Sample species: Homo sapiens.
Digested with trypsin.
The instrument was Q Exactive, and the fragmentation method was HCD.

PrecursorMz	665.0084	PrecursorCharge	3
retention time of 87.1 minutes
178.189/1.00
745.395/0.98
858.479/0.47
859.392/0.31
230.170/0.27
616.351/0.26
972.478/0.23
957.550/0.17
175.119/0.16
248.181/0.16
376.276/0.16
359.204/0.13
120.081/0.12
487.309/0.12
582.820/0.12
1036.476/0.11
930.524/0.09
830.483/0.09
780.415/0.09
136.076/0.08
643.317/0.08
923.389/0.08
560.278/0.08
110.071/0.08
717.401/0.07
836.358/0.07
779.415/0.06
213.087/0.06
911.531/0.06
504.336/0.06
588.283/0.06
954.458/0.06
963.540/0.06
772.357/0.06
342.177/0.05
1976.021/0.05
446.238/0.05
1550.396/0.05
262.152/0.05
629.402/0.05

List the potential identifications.
* (tmt)-SGLEELVLSEM(ox)NSPSR	99%

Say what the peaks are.
y1 = 175.119 | whole tag = 230.170 | y2 = 262.152 | y3-NH3 = 342.177 | y3 = 359.204 | y4 = 446.238 | b3 = 487.309 | y5 = 560.278 | b4 = 616.351 | y6-CH4SO = 643.317 | a5 = 717.401 | b5 = 745.395 | y7-CH4SO = 772.357 | a6 = 830.483 | y7 = 836.358 | b6 = 858.479 | y8-CH4SO = 859.392 | y8 = 923.389 | b7 = 957.550 | y9-CH4SO = 972.478 | y9 = 1036.476

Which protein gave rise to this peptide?
GRIP1-associated protein 1 (GRIPAP1, Q4V328), residues 643 to 658.

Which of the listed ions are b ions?
b3, b4, b5, b6 and b7.